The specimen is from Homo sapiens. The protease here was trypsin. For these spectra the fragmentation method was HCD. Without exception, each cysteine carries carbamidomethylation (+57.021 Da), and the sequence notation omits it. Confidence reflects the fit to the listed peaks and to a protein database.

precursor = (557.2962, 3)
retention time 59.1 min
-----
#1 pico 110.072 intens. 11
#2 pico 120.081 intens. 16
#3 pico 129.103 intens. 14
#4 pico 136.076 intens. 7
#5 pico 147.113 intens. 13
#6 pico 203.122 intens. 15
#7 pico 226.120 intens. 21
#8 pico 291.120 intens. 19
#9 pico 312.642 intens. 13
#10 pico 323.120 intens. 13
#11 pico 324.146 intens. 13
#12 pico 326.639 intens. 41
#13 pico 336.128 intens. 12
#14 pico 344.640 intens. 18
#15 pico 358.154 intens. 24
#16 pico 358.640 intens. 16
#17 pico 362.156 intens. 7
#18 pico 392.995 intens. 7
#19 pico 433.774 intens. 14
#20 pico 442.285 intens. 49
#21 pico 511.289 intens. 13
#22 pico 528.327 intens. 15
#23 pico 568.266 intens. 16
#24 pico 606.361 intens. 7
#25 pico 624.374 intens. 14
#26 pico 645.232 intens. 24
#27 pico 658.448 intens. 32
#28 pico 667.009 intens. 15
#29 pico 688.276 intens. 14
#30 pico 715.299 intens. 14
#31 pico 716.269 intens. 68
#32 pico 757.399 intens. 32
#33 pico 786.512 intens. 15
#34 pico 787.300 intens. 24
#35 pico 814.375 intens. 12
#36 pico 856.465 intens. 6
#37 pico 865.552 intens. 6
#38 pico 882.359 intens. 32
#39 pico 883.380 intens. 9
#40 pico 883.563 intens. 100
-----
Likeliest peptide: SSHADM(+15.99)AAPQTLALLK
Reliability: 90%
Mods: oxidation on M6; Formula: C71H120N20O24S; Calculated mass: 1668.8505 Da; Precursor mass error: +9.7 ppm; Share of listed intensity explained: 57%; Backbone bonds with an ion: 6 of 15; Protein: Sphingosine 1-phosphate receptor 2 (S1PR2, O95136); Organism: Homo sapiens; Neutral mass: 1668.867 Da
What each peak is: imm H (110.072), y1-H2O (129.103), y1 (147.113), int(PQ) (226.120), b6++ (323.120), b7++ (358.640), y8-NH3++ (433.774), y8++ (442.285), int(PQTLA) (511.289), int(PQTLAL) (624.374), b6 (645.232), y6 (658.448), a7 (688.276), b7 (716.269), y7 (786.512), b8 (787.300), y8-H2O (865.552), y8 (883.563)